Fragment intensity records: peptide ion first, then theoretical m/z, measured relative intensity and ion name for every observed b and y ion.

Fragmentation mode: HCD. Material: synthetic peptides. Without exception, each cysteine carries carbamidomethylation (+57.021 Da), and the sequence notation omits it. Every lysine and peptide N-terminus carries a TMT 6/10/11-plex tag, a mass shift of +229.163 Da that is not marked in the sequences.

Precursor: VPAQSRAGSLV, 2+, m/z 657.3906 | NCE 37
231.170 12 y2
329.239 100 b1
434.764 6 b6++
493.275 3 y10++
497.328 4 b3
542.309 3 b9++
598.851 3 b10++
625.387 5 b4
689.394 2 y7
712.419 1 b5
817.453 2 y8
888.490 3 y9
985.543 66 y10

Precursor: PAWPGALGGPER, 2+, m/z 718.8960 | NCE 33
175.119 42 y1
327.223 2 b1
398.260 88 b2
401.214 4 y3
458.236 4 y4
515.257 6 y5
584.339 86 b3
628.341 5 y6
699.378 3 y7
738.414 6 b5
756.400 8 y8
809.451 15 b6
853.453 100 y9
922.535 10 b7
979.556 6 b8
1036.578 12 b9
1039.532 21 y10
1110.569 10 y11
1262.673 10 b11

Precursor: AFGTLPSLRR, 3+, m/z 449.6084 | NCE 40
175.119 88 y1
222.656 3 y3++
266.172 2 y4++
301.207 48 b1
314.698 40 y5++
331.220 3 y2
371.240 4 y6++
448.276 42 b2
450.275 6 y8++
505.297 100 b3
523.809 7 y9++
531.336 11 y4
586.853 3 b9++
606.345 78 b4
628.389 32 y5
719.429 10 b5
741.473 2 y6
842.521 1 y7
899.542 3 y8

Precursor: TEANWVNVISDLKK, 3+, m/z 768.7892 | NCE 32
331.218 10 b1
367.270 4 y2++
376.276 26 y1
423.812 100 y3++
460.260 14 b2
481.326 9 y4++
524.842 20 y5++
531.298 9 b3
581.384 14 y6++
630.918 8 y7++
645.341 21 b4
687.940 13 y8++
737.474 24 y9++
830.514 6 y10++
831.420 27 b5
846.618 8 y3
887.535 11 y11++
923.054 16 y12++
930.488 16 b6
961.645 8 y4
965.046 19 b13++
987.575 10 y13++
1044.531 19 b7
1048.677 40 y5
1143.600 15 b8
1161.761 18 y6
1256.684 8 b9
1260.829 4 y7
1374.872 11 y8
1458.743 22 b11

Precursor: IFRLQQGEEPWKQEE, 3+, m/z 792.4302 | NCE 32
148.060 14 y1
277.103 5 y2
323.716 16 b3++
343.254 26 b1
380.258 3 b4++
444.287 7 b5++
490.323 7 b2
508.316 12 b6++
523.279 40 y6++
536.827 10 b7++
601.348 66 b8++
646.424 3 b3
665.869 97 b9++
714.396 17 b10++
762.419 41 y4
807.435 9 b11++
887.566 9 b5
948.499 19 y5
1045.552 100 y6
1174.594 21 y7
1201.689 10 b8
1330.732 22 b9
1360.658 9 y9

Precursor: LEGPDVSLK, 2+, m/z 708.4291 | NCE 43
343.254 78 b1
376.276 79 y1
472.297 84 b2
489.360 34 y2
529.318 29 b3
576.392 58 y3
626.371 3 b4
675.460 51 y4
741.398 100 b5
790.487 6 y5
840.466 19 b6
887.540 14 y6
927.498 16 b7
944.561 23 y7
1040.583 5 b8
1073.604 8 y8

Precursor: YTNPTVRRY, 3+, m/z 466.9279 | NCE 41
182.081 3 y1
297.180 6 y4++
338.182 13 y2
393.234 77 b1
396.230 14 y6++
453.251 6 y7++
494.281 75 b2
503.775 26 y8++
593.352 10 y4
608.324 100 b3
694.399 3 y5
791.452 10 y6
806.425 5 b5
905.493 6 y7
1006.543 4 y8

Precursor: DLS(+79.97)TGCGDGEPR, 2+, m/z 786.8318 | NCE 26
175.119 11 y1
272.172 100 y2
345.197 28 b1
401.214 3 y3
458.236 61 y4
573.263 2 y5
630.284 6 y6
847.336 8 y8
948.384 16 y9
1115.428 14 b8
1301.492 11 b10

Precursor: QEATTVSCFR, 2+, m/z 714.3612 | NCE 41
175.119 100 y1
322.187 12 y2
358.229 67 b1
482.218 10 y3
487.271 70 b2
558.308 47 b3
569.250 16 y4
659.356 46 b4
668.318 9 y5
760.404 53 b5
769.366 16 y6
859.472 12 b6
870.414 14 y7
941.451 28 y8
946.504 10 b7
1070.494 23 y9

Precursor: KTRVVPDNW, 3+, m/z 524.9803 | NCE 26
205.097 13 y1
319.140 4 y2
422.792 2 b3++
472.326 2 b4++
521.860 27 b5++
531.220 9 y4
627.900 41 b7++
684.922 100 b8++

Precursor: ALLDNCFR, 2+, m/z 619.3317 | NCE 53
175.119 57 y1
301.207 100 b1
322.187 14 y2
414.291 75 b2
482.218 5 y3
527.375 17 b3
596.261 19 y4
642.402 33 b4
711.288 1 y5
756.445 3 b5

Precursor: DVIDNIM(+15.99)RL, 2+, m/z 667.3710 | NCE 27
288.203 2 y2
345.197 19 b1
435.238 2 y3
444.266 11 b2
548.323 2 y4
557.350 7 b3
601.824 26 b8++
662.365 82 y5
672.377 100 b4
777.392 4 y6
786.419 8 b5
890.476 5 y7
899.504 8 b6
989.545 7 y8
1046.539 3 b7

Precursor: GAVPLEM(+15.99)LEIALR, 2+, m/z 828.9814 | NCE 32
175.119 19 y1
287.192 6 b1
358.229 38 b2
457.297 100 b3
472.324 19 y4
667.434 6 b5
796.477 50 b6
1185.639 6 b9
1200.666 38 y10